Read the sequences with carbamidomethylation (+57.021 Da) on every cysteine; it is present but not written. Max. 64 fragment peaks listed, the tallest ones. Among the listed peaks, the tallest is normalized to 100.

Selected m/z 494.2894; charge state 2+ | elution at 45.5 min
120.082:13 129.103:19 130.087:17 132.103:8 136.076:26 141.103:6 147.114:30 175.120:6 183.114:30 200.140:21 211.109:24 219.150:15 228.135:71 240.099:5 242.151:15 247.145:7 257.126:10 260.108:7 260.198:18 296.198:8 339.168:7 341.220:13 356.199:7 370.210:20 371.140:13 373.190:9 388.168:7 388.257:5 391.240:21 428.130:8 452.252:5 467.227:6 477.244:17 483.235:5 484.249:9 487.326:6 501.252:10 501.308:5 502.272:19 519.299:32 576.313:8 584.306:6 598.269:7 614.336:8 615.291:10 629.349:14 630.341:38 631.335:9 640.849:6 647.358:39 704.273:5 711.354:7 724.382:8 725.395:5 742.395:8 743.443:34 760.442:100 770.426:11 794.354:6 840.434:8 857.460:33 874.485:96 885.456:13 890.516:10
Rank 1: INLQQMLK
Confidence in the match: almost certain, 99%
Next best: none
Monoisotopic mass: 986.5583 Da
Explained intensity: 60%
Cleavages seen: 7 of 7
From protein: Protein O-glucosyltransferase 3 (POGLUT3, Q7Z4H8)
Residues: 173-180
Organism: Homo sapiens
Peak identities: [(129.103, "y1-H2O"), (130.087, "y1-NH3"), (147.114, "y1"), (200.140, "a2"), (211.109, "b2-NH3"), (228.135, "b2"), (242.151, "int LQ"), (257.126, "int QQ"), (260.108, "int QM"), (260.198, "y2"), (341.220, "b3"), (370.210, "int LQQ"), (373.190, "int QML"), (388.168, "int QQM"), (391.240, "y3"), (452.252, "b4-NH3"), (501.252, "int LQQM"), (502.272, "y4-NH3"), (519.299, "y4"), (647.358, "y5"), (711.354, "b6-NH3"), (760.442, "y6"), (857.460, "y7-NH3"), (874.485, "y7")]

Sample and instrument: Sample source (organism): Homo sapiens. These are HCD spectra.